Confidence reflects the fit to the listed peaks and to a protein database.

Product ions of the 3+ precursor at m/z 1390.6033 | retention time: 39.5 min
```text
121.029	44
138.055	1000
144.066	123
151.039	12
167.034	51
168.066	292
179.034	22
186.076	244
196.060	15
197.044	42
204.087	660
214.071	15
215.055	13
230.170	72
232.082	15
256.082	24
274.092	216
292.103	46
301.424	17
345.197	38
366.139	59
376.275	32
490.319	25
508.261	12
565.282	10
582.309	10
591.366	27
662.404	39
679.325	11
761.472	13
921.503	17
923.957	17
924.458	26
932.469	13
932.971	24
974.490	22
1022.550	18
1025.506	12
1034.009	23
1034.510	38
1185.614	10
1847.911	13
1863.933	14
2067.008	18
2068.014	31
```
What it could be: {"(tmt)-DYGNYTC(cam)VATNK(tmt) with an N-glycan of about 2305 Da, composition not settled, taking the precursor as the M+1 isotope peak": 0.90}
Measured neutral mass: 4168.788 Da
Fragment ions: HexNAc fragment oxonium = 138.06 | HexNAc fragment oxonium = 144.07 | HexNAc-2H2O oxonium = 168.07 | HexNAc-H2O oxonium = 186.08 | HexNAc oxonium = 204.09 | intact tag = 230.17 | b1 = 345.20 | HexHexNAc oxonium = 366.14 | y1 = 376.28 | y2 = 490.32 | b2 = 508.26 | b3 = 565.28 | y3 = 591.37 | y4 = 662.40 | b4 = 679.33 | y5 = 761.47 | y6 = 921.50 | Y0^2+ = 932.47 | Y0^2+ isotope = 932.97 | y7 = 1022.55 | Y1^2+ = 1034.01 | Y1^2+ isotope = 1034.51 | y8 = 1185.61 | Y0 = 1863.93 | Y1 = 2067.01 | Y1 isotope = 2068.01

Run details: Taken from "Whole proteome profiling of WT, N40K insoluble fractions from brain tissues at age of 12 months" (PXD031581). The sample under study is from Mus musculus. Sample details: run type: fraction series; material: hippocampus; time: 12 months of age; extract: RIPA-insoluble fraction (8 M urea, 2% SDS); tmt mix: wild type and N40K transgenic; fraction: 36. The proteins were cleaved with trypsin. Acquisition: HCD on Q Exactive HF.